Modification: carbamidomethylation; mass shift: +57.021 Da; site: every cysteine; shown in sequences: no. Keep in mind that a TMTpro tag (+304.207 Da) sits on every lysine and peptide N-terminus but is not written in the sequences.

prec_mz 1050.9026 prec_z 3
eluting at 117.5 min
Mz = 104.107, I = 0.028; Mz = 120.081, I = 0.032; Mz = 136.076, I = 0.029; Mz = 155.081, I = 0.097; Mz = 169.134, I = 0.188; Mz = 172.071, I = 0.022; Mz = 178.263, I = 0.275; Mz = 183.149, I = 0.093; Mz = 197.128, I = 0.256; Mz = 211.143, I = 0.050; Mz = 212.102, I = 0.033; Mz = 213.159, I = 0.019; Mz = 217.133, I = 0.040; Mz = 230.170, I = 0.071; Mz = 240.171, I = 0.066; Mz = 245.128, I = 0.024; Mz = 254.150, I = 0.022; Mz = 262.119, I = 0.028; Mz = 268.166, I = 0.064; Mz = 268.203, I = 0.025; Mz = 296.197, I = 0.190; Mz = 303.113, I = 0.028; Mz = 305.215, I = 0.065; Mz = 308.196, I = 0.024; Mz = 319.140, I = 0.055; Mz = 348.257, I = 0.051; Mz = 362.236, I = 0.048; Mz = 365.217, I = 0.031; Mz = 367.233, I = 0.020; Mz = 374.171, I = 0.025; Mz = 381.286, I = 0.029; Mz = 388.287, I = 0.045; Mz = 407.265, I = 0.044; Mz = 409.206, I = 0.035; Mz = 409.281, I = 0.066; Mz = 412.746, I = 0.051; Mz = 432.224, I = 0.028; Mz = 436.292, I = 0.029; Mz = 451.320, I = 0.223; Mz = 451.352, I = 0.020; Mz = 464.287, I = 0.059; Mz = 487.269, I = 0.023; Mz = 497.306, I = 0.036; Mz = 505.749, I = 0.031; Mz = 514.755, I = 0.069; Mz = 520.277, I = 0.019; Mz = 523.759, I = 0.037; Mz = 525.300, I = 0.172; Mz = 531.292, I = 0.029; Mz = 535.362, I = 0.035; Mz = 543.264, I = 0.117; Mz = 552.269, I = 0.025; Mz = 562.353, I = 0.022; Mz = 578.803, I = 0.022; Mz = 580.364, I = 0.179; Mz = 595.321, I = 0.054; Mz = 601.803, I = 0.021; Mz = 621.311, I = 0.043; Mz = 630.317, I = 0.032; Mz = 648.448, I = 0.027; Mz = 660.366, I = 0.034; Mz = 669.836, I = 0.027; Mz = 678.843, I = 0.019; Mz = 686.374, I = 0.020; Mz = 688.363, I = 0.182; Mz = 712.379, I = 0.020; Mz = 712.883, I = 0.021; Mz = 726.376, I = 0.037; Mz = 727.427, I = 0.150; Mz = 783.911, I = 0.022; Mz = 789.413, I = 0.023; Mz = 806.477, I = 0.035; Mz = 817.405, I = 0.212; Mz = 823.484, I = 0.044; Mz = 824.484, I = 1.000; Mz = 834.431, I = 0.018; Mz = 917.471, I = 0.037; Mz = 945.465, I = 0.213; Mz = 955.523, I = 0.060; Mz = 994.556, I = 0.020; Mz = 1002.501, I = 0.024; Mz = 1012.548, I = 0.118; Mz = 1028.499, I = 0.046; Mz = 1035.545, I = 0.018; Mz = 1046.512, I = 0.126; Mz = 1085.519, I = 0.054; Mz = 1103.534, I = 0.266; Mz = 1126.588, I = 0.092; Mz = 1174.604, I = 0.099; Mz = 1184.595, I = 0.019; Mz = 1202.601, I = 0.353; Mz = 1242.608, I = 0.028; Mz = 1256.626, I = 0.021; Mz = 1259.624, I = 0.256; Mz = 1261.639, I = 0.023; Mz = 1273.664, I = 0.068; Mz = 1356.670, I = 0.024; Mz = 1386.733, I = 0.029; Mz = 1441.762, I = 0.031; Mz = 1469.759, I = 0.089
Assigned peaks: 451.320 y1 +K; 580.364 y2 +E; 727.427 y3 +F; 824.484 y4 +P; 412.746 y4^2; 955.523 y5 +M; 1012.548 y6 +G; 1126.588 y7 +N; 1273.664 y8 +F; 1386.733 y9 +L; 362.236 b1 +G; 525.300 b2 +Y; 688.363 b3 +Y; 817.405 b4 +E; 945.465 b5 +Q; 1046.512 b6 +T; 1103.534 b7 +G; 1202.601 b8 +V; 1259.624 b9 +G; 1356.670 b10 +P; 1469.759 b11 +L; 562.353 y2-18; 806.477 y4-18; 1256.626 y8-17; 1028.499 b6-18; 1085.519 b7-18; 1184.595 b8-18; 497.306 a2; 660.366 a3; 789.413 a4; 917.471 a5; 1174.604 a8; 1441.762 a11; 155.081 int. GP; 169.134 int. PV-28; 172.071 int. NG; 183.149 int. PL-28; 197.128 int. PV; 211.143 int. PL; 213.159 int. VL; 217.133 int. PF-28; 245.128 int. PF; 254.150 int. VGP; 262.119 int. FN; 268.166 int. GPL; 296.197 int. PVV; 303.113 int. NGM; 308.196 int. PLP; 319.140 int. FNG; 365.217 int. GPLP; 367.233 int. VGPL; 374.171 int. PFE; 407.265 int. PLPV; 409.281 int. LPVV; 432.224 int. LFNG; 120.081 imm(F); 136.076 imm(Y); 305.215 intact tag
Peptide: GYYEQTGVGPLPVVLFNGMPFEK (prob. 0.99)
Mods: only the fixed ones; Chemical formula: C136[13C]14H226N28[15N]4O39S; Calculated monoisotopic mass: 3149.6757 Da; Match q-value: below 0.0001; Source protein: UDP-glucose:glycoprotein glucosyltransferase 1 (Uggt1, Q6P5E4); Protein positions: 621-643; Precursor neutral mass: 3149.686 Da; Order not fixed by the main ion series: P12-V14

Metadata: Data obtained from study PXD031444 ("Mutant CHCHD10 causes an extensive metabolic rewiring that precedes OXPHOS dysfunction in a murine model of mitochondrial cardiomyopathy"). The sample analysed here came from Mus musculus. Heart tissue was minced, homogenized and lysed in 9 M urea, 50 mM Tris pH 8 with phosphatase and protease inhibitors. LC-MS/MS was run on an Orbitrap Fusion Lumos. Sample details: material: heart. Proteolysis was carried out with trypsin. The peptide ions were fragmented by HCD; the mass spectrometer was Orbitrap Fusion Lumos.